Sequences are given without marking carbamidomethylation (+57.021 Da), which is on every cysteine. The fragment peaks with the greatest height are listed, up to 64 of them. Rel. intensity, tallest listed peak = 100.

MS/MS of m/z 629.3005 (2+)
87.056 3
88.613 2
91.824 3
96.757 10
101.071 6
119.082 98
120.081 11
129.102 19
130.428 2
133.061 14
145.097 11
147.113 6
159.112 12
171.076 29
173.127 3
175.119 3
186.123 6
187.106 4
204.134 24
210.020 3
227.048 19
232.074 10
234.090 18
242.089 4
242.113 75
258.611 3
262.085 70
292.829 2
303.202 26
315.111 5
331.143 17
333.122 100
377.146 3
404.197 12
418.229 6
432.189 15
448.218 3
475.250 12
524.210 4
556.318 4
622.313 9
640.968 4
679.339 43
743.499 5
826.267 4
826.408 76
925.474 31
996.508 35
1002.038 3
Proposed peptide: TCAVFGFGDVGK
Confidence: near certain
Runners-up: nothing close
Molecular formula: C56H84N14O17S
Calculated monoisotopic mass: 1256.5860 Da
Mass error: +0.4 ppm
Observed mass: 1256.586 Da
Marked peaks: y1 = 147.113, y2 = 204.134, y3 = 303.202, y4 = 418.229, y5 = 475.250, y6 = 622.313, y7 = 679.339, y8 = 826.408, y9 = 925.474, y10 = 996.508, b2 = 262.085, b3 = 333.122, b4 = 432.189, y1-H2O = 129.102, y2-H2O = 186.123, y2-NH3 = 187.106, b3-H2O = 315.111, a2 = 234.090, a4 = 404.197, int(CA) = 232.074, int(CAV) = 331.143, int(GFGD) = 377.146, imm(F) = 120.081

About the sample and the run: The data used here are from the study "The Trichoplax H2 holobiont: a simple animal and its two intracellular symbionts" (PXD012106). Organism: Trichoplax sp. H2. Recorded for this sample: material: whole animals. Protease: trypsin. Note that the data were acquired on Q Exactive with HCD fragmentation.